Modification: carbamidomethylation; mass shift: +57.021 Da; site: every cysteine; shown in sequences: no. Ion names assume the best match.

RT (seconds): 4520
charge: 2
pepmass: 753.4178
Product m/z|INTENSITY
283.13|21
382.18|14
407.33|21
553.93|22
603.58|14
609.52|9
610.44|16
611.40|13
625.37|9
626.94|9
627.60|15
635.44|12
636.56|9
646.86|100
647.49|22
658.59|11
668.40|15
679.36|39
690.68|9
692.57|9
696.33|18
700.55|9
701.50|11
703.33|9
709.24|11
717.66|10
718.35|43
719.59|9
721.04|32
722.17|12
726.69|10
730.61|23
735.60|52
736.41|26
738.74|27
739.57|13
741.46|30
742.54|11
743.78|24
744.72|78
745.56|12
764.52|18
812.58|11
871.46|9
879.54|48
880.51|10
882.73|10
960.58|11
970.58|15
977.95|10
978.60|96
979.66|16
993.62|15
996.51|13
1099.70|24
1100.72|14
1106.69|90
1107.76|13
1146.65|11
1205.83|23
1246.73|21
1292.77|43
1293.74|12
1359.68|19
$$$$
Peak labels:
646.86	y11²⁺
978.60	y8
1106.69	y9
744.72	precursor-H2O²⁺
879.54	y7
1292.77	y11
1099.70	b10
1205.83	y10
553.93	y9²⁺
1246.73	b11
283.13	b3-H2O
407.33	y3
1359.68	b12
764.52	y6
979.66	y8 iso1
610.44	b6-NH3
970.58	b9
627.60	b6
603.58	y10²⁺
1100.72	b10 iso1
1107.76	y9 iso1
1293.74	y11 iso1
635.44	y5
960.58	y8-H2O
880.51	y7 iso1
609.52	b6-H2O
871.46	b8
Possible sequences:
#1 NVSVKVDEVEFIK	99%
Modified residues: none; Molecular formula: C68H112N16O22; Calculated mass: 1504.8137 Da; Mass error: +4.9 ppm; Bond coverage: 11 of 12; From protein: Large ribosomal subunit protein bL25 (rplY, Q99WA2); Protein positions: 38-50; Order not fixed by the main ion series: N1-V2

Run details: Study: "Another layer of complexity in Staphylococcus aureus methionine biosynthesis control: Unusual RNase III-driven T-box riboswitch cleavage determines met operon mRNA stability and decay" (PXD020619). Organism of origin: Staphylococcus aureus subsp. aureus str. Newman. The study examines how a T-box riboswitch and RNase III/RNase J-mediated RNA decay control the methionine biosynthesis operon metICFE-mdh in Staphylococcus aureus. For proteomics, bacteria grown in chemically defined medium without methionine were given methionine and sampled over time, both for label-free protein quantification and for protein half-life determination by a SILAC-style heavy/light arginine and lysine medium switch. Sample conditions: strain: Newman; material: cells; medium: chemically defined medium without methionine; treatment: methionine addition after methionine deprivation; dose: 10 mM methionine; time: 60 min after methionine addition; method: Orbitrap Elite, label-free. Digestion of the proteins employed trypsin. Method used for fragmentation: CID. Expect fragment mass errors of up to 0.5 m/z.